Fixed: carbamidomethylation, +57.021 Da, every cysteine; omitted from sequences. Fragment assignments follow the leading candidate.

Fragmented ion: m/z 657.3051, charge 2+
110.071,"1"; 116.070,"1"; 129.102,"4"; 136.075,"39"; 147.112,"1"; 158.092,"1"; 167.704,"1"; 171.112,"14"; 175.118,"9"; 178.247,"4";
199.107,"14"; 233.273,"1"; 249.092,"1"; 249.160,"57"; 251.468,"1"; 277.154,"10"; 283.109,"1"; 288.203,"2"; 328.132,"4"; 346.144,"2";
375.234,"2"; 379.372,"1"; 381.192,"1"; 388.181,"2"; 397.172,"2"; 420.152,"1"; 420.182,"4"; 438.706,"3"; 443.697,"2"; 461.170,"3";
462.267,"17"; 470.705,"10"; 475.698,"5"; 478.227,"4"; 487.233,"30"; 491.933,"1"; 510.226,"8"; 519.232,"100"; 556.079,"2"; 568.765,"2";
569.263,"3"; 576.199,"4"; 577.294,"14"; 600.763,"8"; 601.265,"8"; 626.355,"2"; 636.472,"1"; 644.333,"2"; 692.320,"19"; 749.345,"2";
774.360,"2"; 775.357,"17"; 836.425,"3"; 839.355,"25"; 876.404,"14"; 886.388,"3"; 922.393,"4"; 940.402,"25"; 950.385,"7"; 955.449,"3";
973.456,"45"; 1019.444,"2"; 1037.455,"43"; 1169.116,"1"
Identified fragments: y1 +R at 175.118, y2 +L at 288.203, y3 +S at 375.234, y4 +S at 462.267, y5 +D at 577.294, y6 +D at 692.320, y7 +M(+15.99) at 839.355, y7^2+ at 420.182, y8 +T at 940.402, y8^2+ at 470.705, y9 +P at 1037.455, y9^2+ at 519.232, y10^2+ +Y at 600.763, b2 +LY at 277.154, y1-17 at 158.092, y7-64 at 775.357, y7-64^2+ at 388.181, y8-64 at 876.404, y8-18 at 922.393, y8-64^2+ at 438.706, y9-64 at 973.456, y9-18 at 1019.444, y9-64^2+ at 487.233, y9-18^2+ at 510.226, y10-64^2+ at 568.765, a2 at 249.160, internal-PT-28 at 171.112, internal-PT at 199.107, internal-TM(+15.99) at 249.092, internal-PTM(+15.99)-18 at 328.132, internal-PTM(+15.99) at 346.144, internal-PTM(+15.99)D at 461.170, internal-PTM(+15.99)DD at 576.199, imm(Y) at 136.075, y10-64^2+ 13C at 569.263, y10^2+ 13C at 601.265
Match: LYPTM(+15.99)DDSSLR
Match confidence: high
Precursor error: -1.0 ppm
Share of listed intensity explained: 90%
Bonds covered: 10 of 10

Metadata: Species sampled: Prevotella intermedia ATCC 25611 = DSM 20706. The sample: strain: ATCC 25611. The proteins had been digested by trypsin. Mass spectrometer used: Orbitrap Fusion Lumos.